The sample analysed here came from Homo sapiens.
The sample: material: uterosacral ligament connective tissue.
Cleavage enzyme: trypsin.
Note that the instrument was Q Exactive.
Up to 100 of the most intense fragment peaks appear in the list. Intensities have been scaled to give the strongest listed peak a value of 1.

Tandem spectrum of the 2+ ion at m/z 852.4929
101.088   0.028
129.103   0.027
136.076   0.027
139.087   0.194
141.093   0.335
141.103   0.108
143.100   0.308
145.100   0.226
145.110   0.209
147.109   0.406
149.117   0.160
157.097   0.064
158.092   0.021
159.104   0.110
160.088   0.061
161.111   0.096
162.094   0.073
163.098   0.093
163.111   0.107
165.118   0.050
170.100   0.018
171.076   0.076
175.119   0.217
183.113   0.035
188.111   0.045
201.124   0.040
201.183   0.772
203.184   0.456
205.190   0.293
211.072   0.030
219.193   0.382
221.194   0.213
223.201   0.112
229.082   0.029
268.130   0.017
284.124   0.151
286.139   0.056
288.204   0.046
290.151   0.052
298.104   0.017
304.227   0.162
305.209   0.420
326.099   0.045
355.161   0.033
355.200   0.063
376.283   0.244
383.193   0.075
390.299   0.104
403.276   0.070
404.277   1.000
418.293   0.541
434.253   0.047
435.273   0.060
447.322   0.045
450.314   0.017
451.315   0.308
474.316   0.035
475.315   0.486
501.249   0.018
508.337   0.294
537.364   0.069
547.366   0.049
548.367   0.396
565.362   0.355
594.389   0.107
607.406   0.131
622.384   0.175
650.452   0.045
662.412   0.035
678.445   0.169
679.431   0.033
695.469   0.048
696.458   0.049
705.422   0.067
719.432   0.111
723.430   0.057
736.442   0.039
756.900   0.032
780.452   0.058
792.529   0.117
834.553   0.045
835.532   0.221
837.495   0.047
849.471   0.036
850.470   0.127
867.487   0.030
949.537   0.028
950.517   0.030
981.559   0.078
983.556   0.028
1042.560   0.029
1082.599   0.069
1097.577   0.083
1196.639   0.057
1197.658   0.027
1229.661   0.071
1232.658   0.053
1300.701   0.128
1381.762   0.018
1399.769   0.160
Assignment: (itraq8)-VAFTGSTEVGK(itraq8), probability 99%
Molecular formula: C62[13C]14H126N18[15N]2O23 | Calculated mass: 1702.9715 Da | Precursor error: -0.2 ppm | Intensity explained: 31% | Cleavages seen: 10 of 10 | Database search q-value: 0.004 | From protein: Aldehyde dehydrogenase 1A1 (ALDH1A1, P00352) | Taxon: Homo sapiens | Neutral mass: 1702.971 Da | Order taken from the database: none
Peaks accounted for: 268.130 internal EVG-H2O | 286.139 internal EVG | 305.209 intact tag | 376.283 a1 | 404.277 b1 | 447.322 a2 | 451.315 y1 | 475.315 b2 | 508.337 y2 | 594.389 a3 | 607.406 y3 | 622.384 b3 | 705.422 b4-H2O | 723.430 b4 | 736.442 y4 | 780.452 b5 | 837.495 y5 | 849.471 b6-H2O | 867.487 b6 | 950.517 b7-H2O | 981.559 y7 | 1082.599 y8 | 1097.577 b8 | 1196.639 b9 | 1229.661 y9 | 1300.701 y10